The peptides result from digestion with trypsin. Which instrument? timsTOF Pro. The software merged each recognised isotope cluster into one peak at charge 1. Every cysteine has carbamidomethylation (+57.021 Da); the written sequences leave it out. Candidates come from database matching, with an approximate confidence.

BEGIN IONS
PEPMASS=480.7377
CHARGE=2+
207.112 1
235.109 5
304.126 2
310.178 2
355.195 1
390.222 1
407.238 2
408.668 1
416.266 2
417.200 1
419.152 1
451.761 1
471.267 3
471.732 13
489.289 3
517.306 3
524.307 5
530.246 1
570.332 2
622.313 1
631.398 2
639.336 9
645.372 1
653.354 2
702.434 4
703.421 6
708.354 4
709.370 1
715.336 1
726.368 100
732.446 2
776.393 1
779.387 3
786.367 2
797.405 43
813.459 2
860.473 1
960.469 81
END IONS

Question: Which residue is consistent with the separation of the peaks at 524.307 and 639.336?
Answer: The spacing of 115.029 matches aspartate (D), whose residue mass is 115.027.

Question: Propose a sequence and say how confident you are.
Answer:
1) YASDK[hydroxyisobutyryl]YK (90%)

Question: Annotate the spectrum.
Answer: 310.18 (y2), 524.31 (y3), 639.34 (y4), 726.37 (y5), 797.41 (y6), 235.11 (b2), 622.31 (y4-17), 708.35 (y5-18), 779.39 (y6-18), 304.13 (b3-18), 419.15 (b4-18), 207.11 (a2), 471.73 (parent-18^2), 960.47 (parent), 417.20 (int SDK[hydroxyisobutyryl])

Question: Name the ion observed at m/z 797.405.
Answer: m/z: 797.405 | Ion: y6 | Description: the last 6 residues (ASDKYK), charge 1+